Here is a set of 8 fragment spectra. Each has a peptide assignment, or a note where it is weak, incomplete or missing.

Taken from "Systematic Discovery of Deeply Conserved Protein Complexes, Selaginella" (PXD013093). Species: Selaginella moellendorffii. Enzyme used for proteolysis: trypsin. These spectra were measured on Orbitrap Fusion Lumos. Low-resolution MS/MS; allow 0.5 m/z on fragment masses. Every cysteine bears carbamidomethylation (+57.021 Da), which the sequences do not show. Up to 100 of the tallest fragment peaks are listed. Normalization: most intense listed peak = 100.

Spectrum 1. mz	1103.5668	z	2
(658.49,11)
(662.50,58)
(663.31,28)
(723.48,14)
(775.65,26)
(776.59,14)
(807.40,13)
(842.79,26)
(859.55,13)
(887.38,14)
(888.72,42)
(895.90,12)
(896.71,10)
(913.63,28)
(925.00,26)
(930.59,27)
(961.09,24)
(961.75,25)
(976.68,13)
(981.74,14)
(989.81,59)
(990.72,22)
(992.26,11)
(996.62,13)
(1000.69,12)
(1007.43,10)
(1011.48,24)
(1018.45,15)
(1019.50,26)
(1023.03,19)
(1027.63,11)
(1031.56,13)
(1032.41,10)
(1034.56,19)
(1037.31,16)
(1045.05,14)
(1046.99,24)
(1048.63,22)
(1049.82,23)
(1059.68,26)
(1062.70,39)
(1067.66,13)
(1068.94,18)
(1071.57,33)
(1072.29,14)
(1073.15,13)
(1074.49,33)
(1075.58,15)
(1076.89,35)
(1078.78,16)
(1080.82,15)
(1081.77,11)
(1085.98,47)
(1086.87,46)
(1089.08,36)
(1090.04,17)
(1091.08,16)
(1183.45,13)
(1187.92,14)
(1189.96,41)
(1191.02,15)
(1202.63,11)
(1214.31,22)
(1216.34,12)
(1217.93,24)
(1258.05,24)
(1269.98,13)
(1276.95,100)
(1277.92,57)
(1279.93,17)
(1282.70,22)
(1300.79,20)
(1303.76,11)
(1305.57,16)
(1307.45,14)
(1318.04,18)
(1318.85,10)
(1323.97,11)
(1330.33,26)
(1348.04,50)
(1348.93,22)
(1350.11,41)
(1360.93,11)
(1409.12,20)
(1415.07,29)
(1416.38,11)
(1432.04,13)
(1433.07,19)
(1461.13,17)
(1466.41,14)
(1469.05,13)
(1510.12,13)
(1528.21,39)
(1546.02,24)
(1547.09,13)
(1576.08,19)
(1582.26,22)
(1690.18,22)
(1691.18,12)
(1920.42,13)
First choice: NIW(diox)ANDLASSLTLLGELESK
Posterior probability: 80%
Ions assigned: 1276.95 is y12 | 989.81 is y9 | 662.50 is y6 | 1277.92 is y12 M+1 | 1348.04 is y13 | 888.72 is y8 | 1189.96 is y11 | 913.63 is b8-NH3 | 663.31 is y6 M+1 | 930.59 is b8 | 775.65 is y7 | 1046.99 is y19(2+) | 1217.93 is b11 | 990.72 is y9 M+1 | 1348.93 is y13 M+1 | 1690.18 is y16 | 1300.79 is b12-H2O | 1576.08 is y15 | 1461.13 is y14 | 1191.02 is y11 M+1 | 776.59 is y7 M+1 | 859.55 is b7 | 1432.04 is b13 | 1691.18 is y16 M+1 | 1000.69 is b9-NH3

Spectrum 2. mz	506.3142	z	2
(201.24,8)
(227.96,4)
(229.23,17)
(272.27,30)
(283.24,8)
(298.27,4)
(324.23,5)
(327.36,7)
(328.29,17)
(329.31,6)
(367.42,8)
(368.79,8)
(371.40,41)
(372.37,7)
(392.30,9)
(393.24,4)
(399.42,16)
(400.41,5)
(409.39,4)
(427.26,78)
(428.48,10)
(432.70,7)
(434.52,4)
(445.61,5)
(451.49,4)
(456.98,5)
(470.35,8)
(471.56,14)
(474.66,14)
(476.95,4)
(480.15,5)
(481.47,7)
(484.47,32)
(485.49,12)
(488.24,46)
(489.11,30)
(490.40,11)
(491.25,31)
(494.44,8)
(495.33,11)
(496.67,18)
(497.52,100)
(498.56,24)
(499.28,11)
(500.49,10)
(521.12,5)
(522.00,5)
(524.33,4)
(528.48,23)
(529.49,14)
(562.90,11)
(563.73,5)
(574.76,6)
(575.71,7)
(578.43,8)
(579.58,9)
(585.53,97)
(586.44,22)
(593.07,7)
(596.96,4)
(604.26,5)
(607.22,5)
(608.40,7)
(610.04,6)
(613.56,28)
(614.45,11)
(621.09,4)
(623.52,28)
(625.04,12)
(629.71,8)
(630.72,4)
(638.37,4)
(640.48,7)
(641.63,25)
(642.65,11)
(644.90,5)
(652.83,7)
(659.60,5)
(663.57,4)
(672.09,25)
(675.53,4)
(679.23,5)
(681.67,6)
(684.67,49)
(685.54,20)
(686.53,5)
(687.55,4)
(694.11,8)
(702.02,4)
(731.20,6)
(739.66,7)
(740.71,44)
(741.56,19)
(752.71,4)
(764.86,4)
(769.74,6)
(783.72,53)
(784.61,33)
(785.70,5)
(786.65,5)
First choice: N(deam)IVVTLVPR
Posterior probability: 98%
Formula: C46H82N12O13
Matched intensity: 56%
Residues whose order the peaks leave open: N1-I2, P8-R9
Ions assigned: 497.52 is prec-H2O(2+) | 585.53 is y5 | 427.26 is b4 | 783.72 is y7 | 684.67 is y6 | 740.71 is b7 | 371.40 is y3 | 784.61 is y7 M+1 | 484.47 is y4 | 272.27 is y2 | 613.56 is a6 | 623.52 is b6-H2O | 641.63 is b6 | 528.48 is b5 | 586.44 is y5 M+1 | 685.54 is y6 M+1 | 741.56 is b7 M+1 | 229.23 is b2 | 328.29 is b3 | 399.42 is a4 | 485.49 is y4 M+1 | 642.65 is b6 M+1 | 201.24 is a2 | 372.37 is y3 M+1 | 409.39 is b4-H2O

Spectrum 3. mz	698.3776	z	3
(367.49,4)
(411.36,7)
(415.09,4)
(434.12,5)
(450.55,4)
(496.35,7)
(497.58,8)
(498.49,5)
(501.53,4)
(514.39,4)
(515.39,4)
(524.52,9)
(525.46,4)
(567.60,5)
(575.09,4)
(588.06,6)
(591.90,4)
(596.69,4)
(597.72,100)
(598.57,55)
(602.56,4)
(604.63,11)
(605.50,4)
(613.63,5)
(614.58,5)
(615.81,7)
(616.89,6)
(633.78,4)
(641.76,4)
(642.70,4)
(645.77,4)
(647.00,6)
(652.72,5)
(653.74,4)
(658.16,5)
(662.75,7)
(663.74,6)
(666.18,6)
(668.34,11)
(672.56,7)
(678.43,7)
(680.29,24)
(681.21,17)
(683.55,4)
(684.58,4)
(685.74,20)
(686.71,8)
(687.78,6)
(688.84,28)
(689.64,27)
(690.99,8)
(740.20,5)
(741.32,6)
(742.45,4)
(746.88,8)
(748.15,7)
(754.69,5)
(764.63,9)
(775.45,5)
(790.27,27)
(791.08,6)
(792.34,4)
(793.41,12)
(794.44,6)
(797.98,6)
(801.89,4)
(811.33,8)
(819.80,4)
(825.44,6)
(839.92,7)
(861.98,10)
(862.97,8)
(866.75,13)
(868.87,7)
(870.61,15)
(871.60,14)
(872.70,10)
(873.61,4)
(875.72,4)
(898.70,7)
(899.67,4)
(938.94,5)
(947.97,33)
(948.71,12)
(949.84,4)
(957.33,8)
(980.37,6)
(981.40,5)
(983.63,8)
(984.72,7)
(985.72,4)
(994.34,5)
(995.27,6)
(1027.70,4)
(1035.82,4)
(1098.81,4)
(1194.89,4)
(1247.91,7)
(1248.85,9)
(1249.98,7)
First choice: VVDTVVVGEISKPVTAYCR with an M+1 precursor
Posterior probability: 95%
Formula: C92H154N24O29S
Matched intensity: 21%
From protein: Uncharacterized protein (SELMODRAFT_437606, D8QNB7)
Residues whose order the peaks leave open: D3-V5, G8-E9, I10-R19
Ions assigned: 597.72 is y10(2+) | 947.97 is y17(2+) | 790.27 is y14(2+) | 870.61 is b17-H2O(2+) | 690.99 is y12(2+) | 514.39 is b5

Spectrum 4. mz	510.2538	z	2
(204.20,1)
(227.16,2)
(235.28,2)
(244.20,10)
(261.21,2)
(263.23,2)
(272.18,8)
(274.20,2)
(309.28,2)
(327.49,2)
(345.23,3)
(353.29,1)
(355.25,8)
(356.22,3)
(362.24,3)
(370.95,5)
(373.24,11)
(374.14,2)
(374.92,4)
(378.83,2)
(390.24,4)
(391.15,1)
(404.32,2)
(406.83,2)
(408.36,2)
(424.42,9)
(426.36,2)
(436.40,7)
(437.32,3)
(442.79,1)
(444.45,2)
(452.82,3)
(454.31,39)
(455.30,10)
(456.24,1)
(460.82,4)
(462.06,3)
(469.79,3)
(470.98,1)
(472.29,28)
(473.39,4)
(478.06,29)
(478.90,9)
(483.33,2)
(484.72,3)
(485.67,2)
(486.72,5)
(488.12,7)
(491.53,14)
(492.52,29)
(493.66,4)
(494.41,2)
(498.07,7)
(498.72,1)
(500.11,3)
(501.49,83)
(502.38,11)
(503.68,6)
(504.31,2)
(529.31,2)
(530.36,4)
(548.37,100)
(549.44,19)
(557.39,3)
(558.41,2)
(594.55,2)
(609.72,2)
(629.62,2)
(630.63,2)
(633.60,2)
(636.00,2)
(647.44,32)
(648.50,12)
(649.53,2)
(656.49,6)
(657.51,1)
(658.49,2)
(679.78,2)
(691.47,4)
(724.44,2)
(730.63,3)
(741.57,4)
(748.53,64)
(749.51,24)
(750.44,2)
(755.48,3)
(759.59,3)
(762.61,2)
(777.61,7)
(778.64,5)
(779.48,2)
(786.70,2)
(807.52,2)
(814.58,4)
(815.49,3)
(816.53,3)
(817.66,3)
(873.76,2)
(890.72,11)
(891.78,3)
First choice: N(deam)GVTVGTEGGK
Posterior probability: 99%
Formula: C41H70N12O18
Matched intensity: 62%
From protein: Amine oxidase domain-containing protein (SELMODRAFT_439136, D8R2P3)
Residues whose order the peaks leave open: N1-G2, G10-K11
Ions assigned: 548.37 is y6 | 501.49 is prec-H2O(2+) | 748.53 is y8 | 454.31 is b5-H2O | 647.44 is y7 | 472.29 is b5 | 749.51 is y8 M+1 | 549.44 is y6 M+1 | 491.53 is y5 | 648.50 is y7 M+1 | 373.24 is b4 | 244.20 is a3 or y3-NH3 | 424.42 is y9(2+) | 272.18 is b3 | 355.25 is b4-H2O | 390.24 is y4 | 530.36 is y6-H2O | 816.53 is b9 | 345.23 is a4 | 759.59 is b8 | 261.21 is y3 | 374.14 is b4 M+1

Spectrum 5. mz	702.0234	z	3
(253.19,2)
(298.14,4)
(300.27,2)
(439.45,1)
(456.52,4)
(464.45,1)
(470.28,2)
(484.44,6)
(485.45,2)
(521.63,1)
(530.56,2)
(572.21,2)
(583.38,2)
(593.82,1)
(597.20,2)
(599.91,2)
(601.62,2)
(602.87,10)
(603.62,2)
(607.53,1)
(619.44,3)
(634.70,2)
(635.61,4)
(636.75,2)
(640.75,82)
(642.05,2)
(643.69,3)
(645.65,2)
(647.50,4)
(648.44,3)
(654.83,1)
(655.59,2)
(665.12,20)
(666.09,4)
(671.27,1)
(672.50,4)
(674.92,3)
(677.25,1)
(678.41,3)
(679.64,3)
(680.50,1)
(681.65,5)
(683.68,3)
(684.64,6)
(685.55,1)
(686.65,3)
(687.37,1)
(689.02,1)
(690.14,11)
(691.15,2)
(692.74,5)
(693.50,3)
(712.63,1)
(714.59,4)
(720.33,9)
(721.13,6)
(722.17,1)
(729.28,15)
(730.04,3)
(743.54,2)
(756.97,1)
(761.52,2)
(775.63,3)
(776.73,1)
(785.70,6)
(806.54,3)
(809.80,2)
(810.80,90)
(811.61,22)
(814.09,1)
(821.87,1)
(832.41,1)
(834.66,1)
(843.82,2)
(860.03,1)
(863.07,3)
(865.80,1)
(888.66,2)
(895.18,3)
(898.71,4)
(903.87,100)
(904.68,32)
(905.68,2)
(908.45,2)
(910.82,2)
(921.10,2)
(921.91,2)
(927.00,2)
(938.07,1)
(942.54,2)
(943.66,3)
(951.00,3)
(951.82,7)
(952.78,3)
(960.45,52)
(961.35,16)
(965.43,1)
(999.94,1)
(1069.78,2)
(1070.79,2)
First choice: ALLWYQGETDTLSEHLAR with an M+1 precursor
Posterior probability: 98%
Formula: C94H143N25O30
Matched intensity: 59%
From protein: Sialate O-acetylesterase domain-containing protein (SELMODRAFT_122285, D8SPS0)
Residues whose order the peaks leave open: A1-L2, G7-R18
Ions assigned: 903.87 is y15(2+) | 810.80 is y14(2+) | 640.75 is y16(3+) | 960.45 is y16(2+) | 665.12 is y12(2+) | 729.28 is y13(2+) | 602.87 is y15(3+) | 720.33 is y13-H2O(2+) or y13-NH3(2+) | 484.44 is b4 | 647.50 is b5 | 943.66 is b8-H2O | 775.63 is b6 | 485.45 is b4 M+1 | 776.73 is b6 M+1

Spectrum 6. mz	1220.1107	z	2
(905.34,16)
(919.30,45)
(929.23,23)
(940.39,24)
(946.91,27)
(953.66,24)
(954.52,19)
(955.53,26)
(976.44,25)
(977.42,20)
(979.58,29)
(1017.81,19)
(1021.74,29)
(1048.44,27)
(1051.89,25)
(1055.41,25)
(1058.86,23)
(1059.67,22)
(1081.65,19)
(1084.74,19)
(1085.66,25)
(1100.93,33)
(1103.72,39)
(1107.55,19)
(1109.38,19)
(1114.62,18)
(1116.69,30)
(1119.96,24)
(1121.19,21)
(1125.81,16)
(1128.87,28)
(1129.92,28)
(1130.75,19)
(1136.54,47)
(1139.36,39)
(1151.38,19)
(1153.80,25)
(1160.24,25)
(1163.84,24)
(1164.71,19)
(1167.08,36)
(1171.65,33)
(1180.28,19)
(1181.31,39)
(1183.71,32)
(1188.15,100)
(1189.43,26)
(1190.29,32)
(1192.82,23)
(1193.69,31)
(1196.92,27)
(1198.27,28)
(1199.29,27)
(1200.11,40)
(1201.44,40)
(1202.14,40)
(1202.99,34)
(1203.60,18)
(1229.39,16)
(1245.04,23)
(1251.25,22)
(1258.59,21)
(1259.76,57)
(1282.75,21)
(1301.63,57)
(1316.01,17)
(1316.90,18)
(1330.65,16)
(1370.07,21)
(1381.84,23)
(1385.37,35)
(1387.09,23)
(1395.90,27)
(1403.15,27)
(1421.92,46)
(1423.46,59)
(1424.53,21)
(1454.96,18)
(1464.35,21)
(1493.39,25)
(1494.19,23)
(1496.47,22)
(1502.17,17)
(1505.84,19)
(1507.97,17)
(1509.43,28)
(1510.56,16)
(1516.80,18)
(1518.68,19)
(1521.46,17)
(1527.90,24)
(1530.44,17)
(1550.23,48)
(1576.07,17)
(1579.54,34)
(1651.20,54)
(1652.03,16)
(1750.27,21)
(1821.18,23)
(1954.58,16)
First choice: FDAM(ox)HAVTGAYAEPIFVDVLGAK with an M+1 precursor
Posterior probability: 50%
Ions assigned: 1188.15 is y11 | 1651.20 is y16 | 1550.23 is y15 | 1421.92 is y13 | 919.30 is b17(2+) | 1821.18 is y18 | 1058.86 is y10 | 1750.27 is y17 | 1017.81 is b10 | 1652.03 is y16 M+1

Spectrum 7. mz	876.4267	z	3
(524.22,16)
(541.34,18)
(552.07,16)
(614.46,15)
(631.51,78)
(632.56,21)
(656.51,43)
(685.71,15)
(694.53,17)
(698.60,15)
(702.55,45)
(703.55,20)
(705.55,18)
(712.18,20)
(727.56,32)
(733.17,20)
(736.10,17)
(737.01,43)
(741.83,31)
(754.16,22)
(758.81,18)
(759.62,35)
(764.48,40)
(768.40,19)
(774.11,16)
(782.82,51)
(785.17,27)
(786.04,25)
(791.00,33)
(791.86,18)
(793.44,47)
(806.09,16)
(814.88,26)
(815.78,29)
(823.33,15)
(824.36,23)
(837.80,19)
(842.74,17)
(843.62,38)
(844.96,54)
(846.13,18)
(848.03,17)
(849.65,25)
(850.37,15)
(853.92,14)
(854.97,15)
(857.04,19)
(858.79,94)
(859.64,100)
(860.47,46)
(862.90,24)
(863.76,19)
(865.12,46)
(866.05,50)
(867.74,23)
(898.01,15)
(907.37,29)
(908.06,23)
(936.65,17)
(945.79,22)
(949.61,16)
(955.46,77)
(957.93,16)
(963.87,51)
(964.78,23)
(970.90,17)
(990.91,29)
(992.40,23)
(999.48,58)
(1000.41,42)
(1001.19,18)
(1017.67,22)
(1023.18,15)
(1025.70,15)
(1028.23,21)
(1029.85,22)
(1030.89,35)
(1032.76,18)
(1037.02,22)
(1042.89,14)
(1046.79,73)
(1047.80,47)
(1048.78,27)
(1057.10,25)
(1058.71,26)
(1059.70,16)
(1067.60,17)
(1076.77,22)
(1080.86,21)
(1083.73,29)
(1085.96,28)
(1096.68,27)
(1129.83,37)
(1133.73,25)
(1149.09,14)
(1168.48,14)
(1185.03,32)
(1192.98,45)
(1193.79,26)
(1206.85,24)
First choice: FKAETYTQNPELFNELAN(deam)GQSPK
Posterior probability: 80%
Runners-up: FKAETYTQNPELFNELANGQ(deam)SPK (5%)
Same sequence; the site is what is uncertain.
From protein: Carbonic anhydrase (SELMODRAFT_95906, D8RL10)
Ions assigned for the leading candidate: 631.51 is y6 | 999.48 is b17(2+) | 963.87 is b16(2+) | 1192.98 is b21(2+) | 702.55 is y7 | 1058.71 is y10 | 632.56 is y6 M+1 | 703.55 is y7 M+1 | 1059.70 is y10 M+1 | 1149.09 is b20(2+)

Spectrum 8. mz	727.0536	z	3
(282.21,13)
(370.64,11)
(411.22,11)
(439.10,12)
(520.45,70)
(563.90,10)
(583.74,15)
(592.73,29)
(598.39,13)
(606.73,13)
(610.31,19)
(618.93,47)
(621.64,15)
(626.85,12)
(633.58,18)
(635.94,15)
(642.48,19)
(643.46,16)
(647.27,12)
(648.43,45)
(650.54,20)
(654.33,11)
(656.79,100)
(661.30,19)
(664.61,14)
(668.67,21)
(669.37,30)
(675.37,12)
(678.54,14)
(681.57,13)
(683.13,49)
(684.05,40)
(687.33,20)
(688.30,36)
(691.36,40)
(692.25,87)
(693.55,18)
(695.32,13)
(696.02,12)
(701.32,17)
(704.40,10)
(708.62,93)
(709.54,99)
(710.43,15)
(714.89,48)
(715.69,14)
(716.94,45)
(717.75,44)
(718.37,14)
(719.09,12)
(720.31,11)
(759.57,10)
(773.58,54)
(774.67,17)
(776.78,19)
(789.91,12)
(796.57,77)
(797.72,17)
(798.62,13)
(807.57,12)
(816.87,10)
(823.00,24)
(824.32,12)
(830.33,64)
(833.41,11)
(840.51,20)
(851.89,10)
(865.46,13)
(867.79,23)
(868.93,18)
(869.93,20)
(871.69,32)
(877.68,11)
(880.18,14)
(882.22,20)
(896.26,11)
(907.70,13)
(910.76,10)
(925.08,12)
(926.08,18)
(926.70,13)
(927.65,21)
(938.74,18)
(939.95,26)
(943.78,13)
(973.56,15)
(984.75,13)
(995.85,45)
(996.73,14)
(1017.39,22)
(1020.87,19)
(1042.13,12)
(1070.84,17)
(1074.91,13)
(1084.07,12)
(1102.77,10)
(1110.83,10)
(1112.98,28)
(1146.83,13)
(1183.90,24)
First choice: TGFWVHVDGALGAAYIPYLK with an M+1 precursor
Posterior probability: 60%
Ions assigned: 656.79 is b13(2+) | 692.25 is b14(2+) | 796.57 is y6 | 520.45 is y4 | 830.33 is b16(2+) | 773.58 is b15(2+) | 683.13 is b14-H2O(2+) | 618.93 is y12(2+) | 995.85 is y9 | 592.73 is b11(2+) | 1183.90 is b11 | 867.79 is y7 | 938.74 is y8 | 633.58 is y5 | 797.72 is y6 M+1 | 996.73 is y9 M+1